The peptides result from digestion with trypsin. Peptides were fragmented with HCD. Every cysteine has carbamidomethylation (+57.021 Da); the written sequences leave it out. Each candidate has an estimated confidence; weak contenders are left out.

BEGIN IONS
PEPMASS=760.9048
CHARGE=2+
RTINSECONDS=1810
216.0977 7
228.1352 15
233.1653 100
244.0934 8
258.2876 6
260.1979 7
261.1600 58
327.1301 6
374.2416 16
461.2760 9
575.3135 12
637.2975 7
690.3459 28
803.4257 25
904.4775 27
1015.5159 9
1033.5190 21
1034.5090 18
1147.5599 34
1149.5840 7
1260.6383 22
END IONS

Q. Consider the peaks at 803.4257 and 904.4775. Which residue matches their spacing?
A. Subtraction gives 101.0518, which matches the residue mass of threonine (T) (101.0477).

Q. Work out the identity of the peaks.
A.
y2 260.1979
y4 461.2760
y5 575.3135
y6 690.3459
y7 803.4257
y8 904.4775
y9 1033.5190
y11 1260.6383
b2 261.1600
b3 374.2416
b10 1147.5599
y9-H2O 1015.5159
a2 233.1653
int. NE-CO 216.0977
int. IN 228.1352
int. NE 244.0934

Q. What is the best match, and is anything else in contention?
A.
  FIINETIDNSNIK [almost certain]

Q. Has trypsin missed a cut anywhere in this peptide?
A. The peptide contains none.